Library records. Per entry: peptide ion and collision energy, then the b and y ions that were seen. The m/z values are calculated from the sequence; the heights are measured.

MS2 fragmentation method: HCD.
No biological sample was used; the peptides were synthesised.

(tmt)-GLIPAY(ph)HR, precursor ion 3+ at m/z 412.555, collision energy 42
156.593 / 30 <y2 2+>
175.119 / 360 <y1>
287.192 / 999 <b1>
312.178 / 100 <y2>
313.626 / 20 <y4 2+>
362.152 / 30 <y5 2+>
400.276 / 969 <b2>
475.236 / 10 <y7 2+>
513.360 / 160 <b3>
555.208 / 120 <y3>
626.245 / 270 <y4>
723.297 / 150 <y5>

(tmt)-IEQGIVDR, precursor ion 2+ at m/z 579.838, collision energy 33
175.119 / 999 <y1>
343.254 / 208 <b1>
472.297 / 250 <b2>
559.320 / 83 <y5>
600.355 / 125 <b3>
657.377 / 375 <b4>
687.378 / 166 <y6>
770.461 / 375 <b5>
816.421 / 250 <y7>
869.529 / 166 <b6>
984.556 / 708 <b7>

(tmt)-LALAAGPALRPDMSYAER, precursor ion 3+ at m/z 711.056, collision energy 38
175.119 / 999 <y1>
304.162 / 40 <y2>
343.254 / 480 <b1>
375.199 / 50 <y3>
414.291 / 450 <b2>
484.711 / 50 <y8 2+>
527.375 / 340 <b3>
538.262 / 40 <y4>
562.761 / 20 <y9 2+>
582.377 / 200 <b10 2+>
598.413 / 370 <b4>
619.303 / 20 <y10 2+>
625.294 / 70 <y5>
669.450 / 220 <b5>
688.417 / 440 <b12 2+>
703.348 / 40 <y12 2+>
726.471 / 480 <b6>
731.859 / 60 <y13 2+>
753.937 / 50 <b13 2+>
756.334 / 519 <y6>
767.378 / 70 <y14 2+>
797.453 / 140 <b14 2+>
802.896 / 120 <y15 2+>
823.524 / 10 <b7>
859.438 / 100 <y16 2+>
871.361 / 50 <y7>
878.984 / 110 <b15 2+>
894.561 / 110 <b8>
894.957 / 230 <y17 2+>
914.503 / 80 <b16 2+>
968.414 / 430 <y8>
979.024 / 120 <b17 2+>
1007.645 / 30 <b9>

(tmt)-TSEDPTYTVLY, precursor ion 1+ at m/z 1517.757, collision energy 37
331.218 / 100 <b1>
418.250 / 80 <b2>
547.292 / 150 <b3>
662.319 / 999 <b4>
759.372 / 60 <b5>
860.420 / 110 <b6>
1023.483 / 90 <b7>
1124.531 / 80 <b8>

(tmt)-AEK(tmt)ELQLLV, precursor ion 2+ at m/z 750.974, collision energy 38
231.170 / 30 <y2>
301.207 / 20 <b1>
430.250 / 30 <b2>
458.779 / 160 <b4 2+>
515.321 / 190 <b5 2+>
579.350 / 999 <b6 2+>
635.892 / 500 <b7 2+>
692.434 / 150 <b8 2+>
916.550 / 20 <b4>
1029.635 / 20 <b5>
1157.693 / 30 <b6>

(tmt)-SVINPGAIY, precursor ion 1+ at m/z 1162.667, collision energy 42
317.202 / 999 <b1>
416.271 / 799 <b2>
529.355 / 260 <b3>
643.398 / 200 <b4>
740.450 / 20 <b5>
797.472 / 50 <b6>